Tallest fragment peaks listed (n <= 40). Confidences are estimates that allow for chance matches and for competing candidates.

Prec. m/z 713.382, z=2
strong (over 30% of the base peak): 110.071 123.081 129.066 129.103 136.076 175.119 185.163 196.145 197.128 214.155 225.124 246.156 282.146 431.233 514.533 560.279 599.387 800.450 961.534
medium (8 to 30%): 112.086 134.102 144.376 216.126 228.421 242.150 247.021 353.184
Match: QIGAQQQQLANAR (good)
Molecular formula: C58H100N22O20; Monoisotopic mass: 1424.7484 Da; Explained intensity: 48%; Cleavages seen: 4 of 12
Fragment annotation: 112.086 immonium R-NH3; 129.066 GA internal; 175.119 y1; 214.155 a2; 225.124 b2-NH3; 242.150 b2; 246.156 y2; 282.146 b3-NH3; 353.184 b4-NH3; 431.233 y4

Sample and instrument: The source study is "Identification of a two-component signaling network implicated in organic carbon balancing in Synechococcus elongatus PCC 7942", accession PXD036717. The sample derives from Synechococcus elongatus PCC 7942 = FACHB-805. Conditions of this sample: strain: PCC 7942; material: cells; genotype: sucrose export strain (CscB-SPS); extract: streptavidin-enriched biotinylated proteins; comparison: RpaA-APEX2 bait versus parent strain without fusion. Protein digestion was performed with trypsin. Mass spectrometer used: Q Exactive. Note that fragments of known charge are reported as if singly charged.